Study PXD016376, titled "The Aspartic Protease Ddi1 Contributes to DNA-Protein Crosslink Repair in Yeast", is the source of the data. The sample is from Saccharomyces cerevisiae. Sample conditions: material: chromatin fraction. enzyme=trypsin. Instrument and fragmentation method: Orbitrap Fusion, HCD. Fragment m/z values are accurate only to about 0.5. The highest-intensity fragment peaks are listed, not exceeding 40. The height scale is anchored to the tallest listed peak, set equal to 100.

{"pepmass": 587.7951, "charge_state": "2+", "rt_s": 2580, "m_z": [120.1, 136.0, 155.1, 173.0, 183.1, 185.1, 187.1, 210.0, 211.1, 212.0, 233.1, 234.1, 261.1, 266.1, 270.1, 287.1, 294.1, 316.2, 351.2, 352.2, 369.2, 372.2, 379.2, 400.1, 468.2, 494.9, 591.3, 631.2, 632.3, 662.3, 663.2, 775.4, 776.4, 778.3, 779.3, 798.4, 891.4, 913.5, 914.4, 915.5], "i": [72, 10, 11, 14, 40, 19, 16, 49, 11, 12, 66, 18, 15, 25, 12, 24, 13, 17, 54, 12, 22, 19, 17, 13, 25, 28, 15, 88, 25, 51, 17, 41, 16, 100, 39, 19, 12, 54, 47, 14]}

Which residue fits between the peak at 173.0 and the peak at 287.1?
The residue matching the gap of 114.1 is asparagine (N), residue mass 114.0.

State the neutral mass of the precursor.
From (m/z − 1.00728) × 2 we get 1173.576 Da.

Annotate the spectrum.
- 591.3: y(5)
- 662.3: y(6)
- 775.4: y(7)
- 173.0: b(2)
- 287.1: b(3)
- 400.1: b(4)
- 372.2: a(4)
- 155.1: y(1) or b(2)-H2O
- 270.1: y(2) or b(3)-NH3
- 120.1: imm(F)
- 663.2: y(6) iso1
- 776.4: y(7) iso1

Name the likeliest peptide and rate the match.
GDNLIASSFDK(+8) - near certain

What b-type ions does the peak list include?
b2, b3 and b4.

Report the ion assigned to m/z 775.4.
The peak at m/z 775.4 is assigned to y(7), which represents the last 7 residues (IASSFDK), charge 1+.